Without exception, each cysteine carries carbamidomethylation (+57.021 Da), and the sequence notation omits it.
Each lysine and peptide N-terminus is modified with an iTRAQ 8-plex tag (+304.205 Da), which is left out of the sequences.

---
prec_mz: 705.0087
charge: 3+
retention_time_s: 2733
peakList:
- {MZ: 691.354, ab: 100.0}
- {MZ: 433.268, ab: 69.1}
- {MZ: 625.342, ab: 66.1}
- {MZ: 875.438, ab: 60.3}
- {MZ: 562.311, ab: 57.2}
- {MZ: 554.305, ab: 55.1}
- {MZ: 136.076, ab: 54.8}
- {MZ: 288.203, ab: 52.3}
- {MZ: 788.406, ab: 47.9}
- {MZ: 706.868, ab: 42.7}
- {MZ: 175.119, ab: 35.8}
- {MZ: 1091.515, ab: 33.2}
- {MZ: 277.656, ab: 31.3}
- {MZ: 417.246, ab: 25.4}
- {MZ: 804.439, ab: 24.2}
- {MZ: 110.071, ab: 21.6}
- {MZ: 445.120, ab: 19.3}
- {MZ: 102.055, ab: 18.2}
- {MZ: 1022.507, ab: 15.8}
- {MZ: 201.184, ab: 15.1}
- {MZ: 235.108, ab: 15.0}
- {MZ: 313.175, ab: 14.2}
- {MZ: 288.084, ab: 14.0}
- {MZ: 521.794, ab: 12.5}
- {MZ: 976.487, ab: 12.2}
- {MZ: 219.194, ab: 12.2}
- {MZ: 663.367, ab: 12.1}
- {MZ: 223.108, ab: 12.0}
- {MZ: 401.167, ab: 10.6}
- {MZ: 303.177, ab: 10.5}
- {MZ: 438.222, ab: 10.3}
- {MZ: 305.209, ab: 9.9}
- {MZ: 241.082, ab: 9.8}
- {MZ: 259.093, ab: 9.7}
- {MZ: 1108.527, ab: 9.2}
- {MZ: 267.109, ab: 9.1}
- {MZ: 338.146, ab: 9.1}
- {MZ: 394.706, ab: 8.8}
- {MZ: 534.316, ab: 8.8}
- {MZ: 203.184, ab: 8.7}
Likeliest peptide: QEELGDDFSYAHELR
Estimated confidence: 99%
Mods: only the fixed ones
Chemical formula: C85[13C]7H137N24[15N]O32
Monoisotopic mass: 2112.0067 Da
Precursor mass error: -1.1 ppm
Matched intensity: 87%
Bond coverage: 13 of 14
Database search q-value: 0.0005
Source protein: Gamma-tubulin complex component 6 (Tubgcp6, A6K7J3)
Neutral mass: 2112.004 Da
Fragment assignments: 102.06: imm E; 110.07: imm H; 136.08: imm Y; 175.12: y1; 235.11: int. FS; 241.08: int. EE-H2O; 259.09: int. EE; 267.11: int. HE; 277.66: y4 2+; 288.08: int. GDD; 288.20: y2; 305.21: tag ion; 313.18: y5 2+; 338.15: int. AHE; 394.71: y6 2+; 401.17: int. LGDD; 417.25: y3; 433.27: b1; 438.22: y7 2+; 534.32: a2; 554.31: y4; 562.31: b2; 625.34: y5; 663.37: a3; 691.35: b3; 788.41: y6; 804.44: b4; 875.44: y7; 976.49: b6; 1022.51: y8; 1091.52: b7

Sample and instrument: The sample under study is from Rattus rattus. Recorded for this sample: material: INS-1E insulinoma cells; strain: INS-1E. Digestion protease: trypsin. The measurements used LTQ Orbitrap Velos as the mass spectrometer and HCD for fragmentation.